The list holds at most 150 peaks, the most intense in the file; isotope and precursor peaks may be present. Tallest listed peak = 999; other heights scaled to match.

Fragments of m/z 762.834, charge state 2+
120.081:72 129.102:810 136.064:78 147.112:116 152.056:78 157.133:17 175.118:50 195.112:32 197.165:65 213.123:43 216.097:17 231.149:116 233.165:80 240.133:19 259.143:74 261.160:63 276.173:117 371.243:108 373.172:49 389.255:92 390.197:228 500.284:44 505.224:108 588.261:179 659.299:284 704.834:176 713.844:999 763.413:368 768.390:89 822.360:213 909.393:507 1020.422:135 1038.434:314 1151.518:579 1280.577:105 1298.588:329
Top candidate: KFLESYAT(ph)DNEK
Assignment confidence: high
Also possible: none in contention
Monoisotopic mass: 1523.6545 Da
Bond coverage: 6 of 11
Source protein: Regulator of nonsense transcripts 3B (UPF3B, Q9BZI7)
Species: Homo sapiens
Neutral mass: 1523.653 Da
Interpreted peaks: 147.112 -> y(1), 390.197 -> y(3), 505.224 -> y(4), 276.173 -> b(2), 389.255 -> b(3), 768.390 -> b(6), 129.102 -> y(1)-H2O, 373.172 -> y(3)-NH3, 588.261 -> y(5)-H3PO4, 659.299 -> y(6)-H3PO4, 822.360 -> y(7)-H3PO4, 909.393 -> y(8)-H3PO4, 1038.434 -> y(9)-H3PO4, 1298.588 -> y(11)-H3PO4, 259.143 -> b(2)-NH3, 371.243 -> b(3)-H2O, 500.284 -> b(4)-H2O, 1280.577 -> b(11)-H3PO4, 713.844 -> p-H3PO4 2+, 233.165 -> int(FL-CO), 261.160 -> int(FL), 120.081 -> imm F

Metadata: Derived from Homo sapiens. Sample details: material: cancer cell line. The proteins underwent trypsin digestion. Acquired on Q Exactive Plus.